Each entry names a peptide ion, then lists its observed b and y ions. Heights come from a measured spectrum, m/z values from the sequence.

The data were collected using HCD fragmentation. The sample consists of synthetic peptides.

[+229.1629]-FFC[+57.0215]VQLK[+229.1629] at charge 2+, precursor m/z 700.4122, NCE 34
picco 376.276: 1000 y(1)
picco 377.239: 630 b(1)
picco 489.360: 520 y(2)
picco 524.307: 340 b(2)
picco 617.418: 490 y(3)
picco 684.338: 390 b(3)
picco 716.487: 290 y(4)
picco 783.406: 180 b(4)
picco 876.517: 370 y(5)
picco 911.465: 320 b(5)
picco 1023.586: 430 y(6)
picco 1024.549: 430 b(6)

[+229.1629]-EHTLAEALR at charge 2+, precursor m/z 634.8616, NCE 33
picco 175.119: 930 y(1)
picco 288.203: 40 y(2)
picco 355.705: 130 b(4)++
picco 359.213: 290 b(1)
picco 359.240: 320 y(3)
picco 391.224: 140 b(5)++
picco 455.745: 560 b(6)++
picco 488.283: 50 y(4)
picco 491.264: 740 b(7)++
picco 496.272: 290 b(2)
picco 559.320: 160 y(5)
picco 597.319: 270 b(3)
picco 672.404: 190 y(6)
picco 710.403: 200 b(4)
picco 773.452: 230 y(7)
picco 781.441: 140 b(5)
picco 910.510: 1000 y(8)
picco 981.520: 280 b(7)
picco 1094.604: 190 b(8)

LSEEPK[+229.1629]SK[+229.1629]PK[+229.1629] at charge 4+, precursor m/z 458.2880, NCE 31
picco 201.123: 90 b(2)
picco 237.168: 10 y(2)++
picco 330.166: 20 b(3)
picco 376.276: 50 y(1)
picco 415.797: 10 y(3)++
picco 425.630: 30 y(5)+++
picco 457.981: 800 y(6)+++
picco 473.328: 160 y(2)
picco 500.995: 250 y(7)+++
picco 544.010: 640 y(8)+++
picco 573.020: 1000 y(9)+++

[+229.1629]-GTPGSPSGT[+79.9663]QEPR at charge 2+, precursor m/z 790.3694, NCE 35
picco 175.119: 210 y(1)
picco 272.172: 1000 y(2)
picco 287.192: 70 b(1)
picco 388.239: 480 b(2)
picco 529.273: 220 y(4)
picco 629.346: 190 b(5)
picco 813.430: 90 b(7)
picco 1308.567: 90 b(11)

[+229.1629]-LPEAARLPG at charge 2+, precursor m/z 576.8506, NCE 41
picco 173.092: 330 y(2)
picco 257.161: 10 y(5)++
picco 286.176: 30 y(3)
picco 343.254: 510 b(1)
picco 434.266: 270 b(6)++
picco 440.307: 20 b(2)
picco 442.277: 40 y(4)
picco 490.808: 20 b(7)++
picco 513.314: 50 y(5)
picco 569.350: 250 b(3)
picco 584.352: 300 y(6)
picco 640.387: 290 b(4)
picco 711.424: 160 b(5)
picco 713.394: 120 y(7)
picco 810.447: 1000 y(8)

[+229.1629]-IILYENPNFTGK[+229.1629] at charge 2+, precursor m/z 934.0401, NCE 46
picco 343.254: 1000 b(1)
picco 376.276: 100 y(1)
picco 433.297: 190 y(2)
picco 456.338: 660 b(2)
picco 534.345: 130 y(3)
picco 569.422: 340 b(3)
picco 681.413: 60 y(4)
picco 732.486: 80 b(4)
picco 795.456: 20 y(5)
picco 861.528: 50 b(5)
picco 892.509: 70 y(6)
picco 975.571: 20 b(6)

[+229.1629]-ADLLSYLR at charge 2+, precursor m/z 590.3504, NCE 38
picco 175.119: 1000 y(1)
picco 288.203: 60 y(2)
picco 301.207: 150 b(1)
picco 416.234: 630 b(2)
picco 451.266: 30 y(3)
picco 529.318: 250 b(3)
picco 538.298: 80 y(4)
picco 642.402: 230 b(4)
picco 651.382: 70 y(5)
picco 729.434: 350 b(5)
picco 764.466: 360 y(6)
picco 879.493: 90 y(7)
picco 892.498: 190 b(6)
picco 1005.582: 80 b(7)